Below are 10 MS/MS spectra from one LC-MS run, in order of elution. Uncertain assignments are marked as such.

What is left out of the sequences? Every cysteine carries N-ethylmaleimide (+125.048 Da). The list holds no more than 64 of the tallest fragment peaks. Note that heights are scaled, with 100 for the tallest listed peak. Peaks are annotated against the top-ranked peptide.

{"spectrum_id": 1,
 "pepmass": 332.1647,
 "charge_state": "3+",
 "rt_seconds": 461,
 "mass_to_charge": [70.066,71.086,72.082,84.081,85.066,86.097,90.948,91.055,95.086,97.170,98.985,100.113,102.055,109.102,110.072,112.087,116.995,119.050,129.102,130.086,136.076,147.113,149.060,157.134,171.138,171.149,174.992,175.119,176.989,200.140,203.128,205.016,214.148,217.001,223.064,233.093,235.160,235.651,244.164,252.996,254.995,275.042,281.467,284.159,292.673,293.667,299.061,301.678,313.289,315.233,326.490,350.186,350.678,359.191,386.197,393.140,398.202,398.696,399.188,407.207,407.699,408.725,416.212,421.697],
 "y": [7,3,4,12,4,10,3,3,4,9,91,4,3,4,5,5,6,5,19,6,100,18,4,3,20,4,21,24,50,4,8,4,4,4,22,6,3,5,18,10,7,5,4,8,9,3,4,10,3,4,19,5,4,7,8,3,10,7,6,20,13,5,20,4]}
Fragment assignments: 175.119 is y1, 244.164 is y3²⁺, 301.678 is y4²⁺, 359.191 is y5²⁺, 416.212 is y6²⁺, 393.140 is b3, 235.651 is y3-NH3²⁺, 292.673 is y4-H2O²⁺, 350.186 is y5-H2O²⁺, 350.678 is y5-NH3²⁺, 407.207 is y6-H2O²⁺, 407.699 is y6-NH3²⁺, 326.490 is precursor-NH3³⁺, 112.087 is Imm-R-NH3, 136.076 is Imm-Y
Top hit: YNDDRRR
Estimated confidence: 50%
Lower-ranked matches: other [50%]

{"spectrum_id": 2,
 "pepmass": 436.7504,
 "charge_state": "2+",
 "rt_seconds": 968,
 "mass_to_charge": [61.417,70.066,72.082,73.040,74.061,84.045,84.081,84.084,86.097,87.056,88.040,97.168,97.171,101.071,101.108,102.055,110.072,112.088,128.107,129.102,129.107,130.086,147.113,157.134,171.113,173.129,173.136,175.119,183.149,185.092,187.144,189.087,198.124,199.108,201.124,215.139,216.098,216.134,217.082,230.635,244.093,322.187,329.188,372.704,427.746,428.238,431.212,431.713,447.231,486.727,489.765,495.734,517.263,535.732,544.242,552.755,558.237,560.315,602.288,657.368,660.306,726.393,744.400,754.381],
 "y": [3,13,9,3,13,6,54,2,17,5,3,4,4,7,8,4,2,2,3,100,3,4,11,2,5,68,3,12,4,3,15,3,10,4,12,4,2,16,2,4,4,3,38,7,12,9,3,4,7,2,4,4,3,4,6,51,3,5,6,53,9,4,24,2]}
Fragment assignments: 175.119 is y1, 447.231 is y4, 560.315 is y5, 657.368 is y6, 329.188 is y6²⁺, 744.400 is y7, 372.704 is y7²⁺, 216.134 is b2, 726.393 is y7-H2O, 198.124 is b2-H2O, 199.108 is b2-NH3, 101.108 is a1, 427.746 is precursor-H2O²⁺, 428.238 is precursor-NH3²⁺, 70.066 is Imm-P, 84.081 is Imm-K-NH3, 86.097 is Imm-L/I, 87.056 is Imm-N, 112.088 is Imm-R-NH3
Top hit: KSPLNSAR
Estimated confidence: 90%

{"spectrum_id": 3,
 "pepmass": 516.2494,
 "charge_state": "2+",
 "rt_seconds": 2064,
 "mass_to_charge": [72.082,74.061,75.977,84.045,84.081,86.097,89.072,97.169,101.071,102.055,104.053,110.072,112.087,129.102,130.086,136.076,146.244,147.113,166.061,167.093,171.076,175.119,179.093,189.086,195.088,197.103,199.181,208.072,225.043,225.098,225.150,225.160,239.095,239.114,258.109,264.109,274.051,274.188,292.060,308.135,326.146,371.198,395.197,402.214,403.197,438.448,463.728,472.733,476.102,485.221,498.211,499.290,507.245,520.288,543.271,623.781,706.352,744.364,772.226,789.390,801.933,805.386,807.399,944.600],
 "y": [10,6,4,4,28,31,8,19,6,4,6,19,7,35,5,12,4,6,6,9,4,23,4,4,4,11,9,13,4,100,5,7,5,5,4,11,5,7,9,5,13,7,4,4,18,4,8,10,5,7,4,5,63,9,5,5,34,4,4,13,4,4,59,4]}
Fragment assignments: 175.119 is y1, 520.288 is y4, 706.352 is y6, 807.399 is y7, 472.733 is y8²⁺, 225.098 is b2, 326.146 is b3, 402.214 is y3-NH3, 789.390 is y7-H2O, 395.197 is y7-H2O²⁺, 463.728 is y8-H2O²⁺, 308.135 is b3-H2O, 197.103 is a2, 507.245 is precursor-H2O²⁺, 239.114 is internal-HT, 74.061 is Imm-T, 84.045 is Imm-E-H2O, 102.055 is Imm-E, 110.072 is Imm-H, 112.087 is Imm-R-NH3
Top hit: SHTGETPFR
Estimated confidence: 90%

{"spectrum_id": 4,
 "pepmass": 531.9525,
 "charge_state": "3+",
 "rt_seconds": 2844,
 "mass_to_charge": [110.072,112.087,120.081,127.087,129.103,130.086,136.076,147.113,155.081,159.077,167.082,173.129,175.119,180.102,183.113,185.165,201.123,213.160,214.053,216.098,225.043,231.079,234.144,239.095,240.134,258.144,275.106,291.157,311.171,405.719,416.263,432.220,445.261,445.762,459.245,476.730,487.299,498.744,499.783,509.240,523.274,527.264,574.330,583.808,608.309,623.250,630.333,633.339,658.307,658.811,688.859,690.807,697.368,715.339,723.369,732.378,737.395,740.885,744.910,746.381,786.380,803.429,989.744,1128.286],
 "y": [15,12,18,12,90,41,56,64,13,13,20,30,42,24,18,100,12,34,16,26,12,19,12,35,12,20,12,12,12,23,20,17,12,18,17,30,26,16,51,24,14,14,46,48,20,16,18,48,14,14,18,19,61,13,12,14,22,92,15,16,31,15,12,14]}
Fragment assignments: 175.119 is y1, 405.719 is y6²⁺, 527.264 is y8²⁺, 583.808 is y9²⁺, 633.339 is y10²⁺, 697.368 is y11²⁺, 740.885 is y12²⁺, 201.123 is b2, 688.859 is y11-NH3²⁺, 732.378 is y12-NH3²⁺, 183.113 is b2-H2O, 311.171 is b3-H2O, 173.129 is a2, 110.072 is Imm-H, 112.087 is Imm-R-NH3
Top hit: LSQVIQDRHNVER
Estimated confidence: 98%

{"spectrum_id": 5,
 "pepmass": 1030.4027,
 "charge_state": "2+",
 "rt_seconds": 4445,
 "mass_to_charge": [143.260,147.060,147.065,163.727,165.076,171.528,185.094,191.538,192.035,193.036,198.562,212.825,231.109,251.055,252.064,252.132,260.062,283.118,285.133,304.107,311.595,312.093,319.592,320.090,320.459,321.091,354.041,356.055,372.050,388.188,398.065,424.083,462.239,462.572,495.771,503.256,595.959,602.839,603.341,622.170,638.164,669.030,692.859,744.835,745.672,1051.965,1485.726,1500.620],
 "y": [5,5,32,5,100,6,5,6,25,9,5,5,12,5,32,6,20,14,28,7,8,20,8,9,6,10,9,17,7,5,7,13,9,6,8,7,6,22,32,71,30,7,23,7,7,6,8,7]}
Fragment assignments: no assignments
Top hit: unknown

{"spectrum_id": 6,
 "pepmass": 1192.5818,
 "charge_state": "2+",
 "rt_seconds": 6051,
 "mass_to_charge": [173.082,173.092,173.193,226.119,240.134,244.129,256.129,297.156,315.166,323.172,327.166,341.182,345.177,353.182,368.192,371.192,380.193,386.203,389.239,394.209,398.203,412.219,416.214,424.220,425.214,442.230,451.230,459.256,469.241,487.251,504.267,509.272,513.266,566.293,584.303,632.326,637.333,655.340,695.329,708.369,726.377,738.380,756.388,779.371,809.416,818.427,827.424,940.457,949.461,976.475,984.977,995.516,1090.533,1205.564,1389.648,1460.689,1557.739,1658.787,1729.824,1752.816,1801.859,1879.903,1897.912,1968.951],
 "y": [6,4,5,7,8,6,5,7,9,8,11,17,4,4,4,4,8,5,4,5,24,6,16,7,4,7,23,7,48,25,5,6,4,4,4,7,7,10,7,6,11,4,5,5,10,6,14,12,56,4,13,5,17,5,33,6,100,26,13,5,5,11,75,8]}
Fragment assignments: no assignments
Top hit: unassigned

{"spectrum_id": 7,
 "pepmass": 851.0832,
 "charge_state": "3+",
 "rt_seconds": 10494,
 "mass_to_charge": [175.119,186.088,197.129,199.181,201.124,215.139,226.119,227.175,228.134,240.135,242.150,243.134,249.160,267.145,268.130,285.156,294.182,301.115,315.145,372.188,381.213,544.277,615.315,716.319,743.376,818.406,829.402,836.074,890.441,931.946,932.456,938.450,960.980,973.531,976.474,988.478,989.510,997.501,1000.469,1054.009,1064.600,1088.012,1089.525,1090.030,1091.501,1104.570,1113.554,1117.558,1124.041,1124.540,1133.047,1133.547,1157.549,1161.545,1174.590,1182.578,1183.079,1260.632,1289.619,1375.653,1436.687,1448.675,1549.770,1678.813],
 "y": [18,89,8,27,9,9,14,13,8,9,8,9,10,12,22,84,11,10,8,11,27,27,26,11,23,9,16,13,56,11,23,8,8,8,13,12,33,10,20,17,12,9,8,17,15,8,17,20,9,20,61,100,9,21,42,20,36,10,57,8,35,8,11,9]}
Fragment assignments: no assignments
Top hit: unassigned

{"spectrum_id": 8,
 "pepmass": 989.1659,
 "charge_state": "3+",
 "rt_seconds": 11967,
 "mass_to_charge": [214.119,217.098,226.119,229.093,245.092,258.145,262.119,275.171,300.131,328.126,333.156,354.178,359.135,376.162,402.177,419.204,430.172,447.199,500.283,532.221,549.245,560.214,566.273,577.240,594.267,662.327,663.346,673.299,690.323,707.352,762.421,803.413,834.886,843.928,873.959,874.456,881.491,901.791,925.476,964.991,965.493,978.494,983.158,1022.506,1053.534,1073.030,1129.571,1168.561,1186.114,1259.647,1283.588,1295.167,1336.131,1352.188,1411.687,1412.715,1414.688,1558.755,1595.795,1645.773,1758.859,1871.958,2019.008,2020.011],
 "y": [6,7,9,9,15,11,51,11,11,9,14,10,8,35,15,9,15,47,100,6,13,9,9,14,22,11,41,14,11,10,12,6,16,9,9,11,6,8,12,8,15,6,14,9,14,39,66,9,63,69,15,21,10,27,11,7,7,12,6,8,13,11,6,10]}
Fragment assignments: no assignments
Top hit: unidentified

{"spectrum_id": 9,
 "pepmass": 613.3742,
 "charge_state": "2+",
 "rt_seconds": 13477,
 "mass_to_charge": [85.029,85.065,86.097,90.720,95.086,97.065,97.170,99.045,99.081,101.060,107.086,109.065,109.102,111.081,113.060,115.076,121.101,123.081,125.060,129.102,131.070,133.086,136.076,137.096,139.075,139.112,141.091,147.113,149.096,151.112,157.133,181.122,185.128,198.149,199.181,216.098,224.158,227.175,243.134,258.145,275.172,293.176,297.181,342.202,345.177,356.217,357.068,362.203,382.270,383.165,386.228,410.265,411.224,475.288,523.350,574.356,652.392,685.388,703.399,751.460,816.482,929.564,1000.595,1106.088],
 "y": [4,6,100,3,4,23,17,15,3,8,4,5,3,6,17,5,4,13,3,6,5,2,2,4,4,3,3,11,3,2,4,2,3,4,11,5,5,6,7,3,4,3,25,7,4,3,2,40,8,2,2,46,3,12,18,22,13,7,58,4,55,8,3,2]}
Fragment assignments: no assignments
Top hit: no confident match

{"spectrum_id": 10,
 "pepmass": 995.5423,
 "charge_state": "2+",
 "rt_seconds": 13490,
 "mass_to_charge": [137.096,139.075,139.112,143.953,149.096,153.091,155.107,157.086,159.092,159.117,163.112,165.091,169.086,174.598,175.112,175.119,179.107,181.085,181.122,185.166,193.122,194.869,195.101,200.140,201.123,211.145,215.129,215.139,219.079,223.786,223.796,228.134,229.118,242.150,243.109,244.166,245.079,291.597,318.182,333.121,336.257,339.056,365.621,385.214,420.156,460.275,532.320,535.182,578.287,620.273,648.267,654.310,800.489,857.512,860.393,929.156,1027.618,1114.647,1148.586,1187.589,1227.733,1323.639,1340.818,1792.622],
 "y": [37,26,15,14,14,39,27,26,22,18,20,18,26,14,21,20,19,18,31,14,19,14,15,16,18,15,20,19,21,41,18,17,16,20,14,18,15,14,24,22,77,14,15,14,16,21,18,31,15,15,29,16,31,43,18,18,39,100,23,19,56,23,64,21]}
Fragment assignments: no assignments
Top hit: no confident match

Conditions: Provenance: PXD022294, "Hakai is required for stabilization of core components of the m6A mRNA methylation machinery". Sample from Drosophila melanogaster. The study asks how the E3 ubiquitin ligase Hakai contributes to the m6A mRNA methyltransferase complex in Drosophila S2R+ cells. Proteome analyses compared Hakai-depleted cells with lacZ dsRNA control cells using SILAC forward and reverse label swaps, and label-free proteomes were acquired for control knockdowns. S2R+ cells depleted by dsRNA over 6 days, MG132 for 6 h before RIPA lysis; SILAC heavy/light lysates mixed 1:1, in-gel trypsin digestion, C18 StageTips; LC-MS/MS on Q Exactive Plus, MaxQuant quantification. Sample conditions: strain: S2R+; material: cells; genotype: control knockdown (lacZ dsRNA). Proteins were proteolysed with trypsin. The mass spectrometer used was Q Exactive Plus, with HCD as the fragmentation method.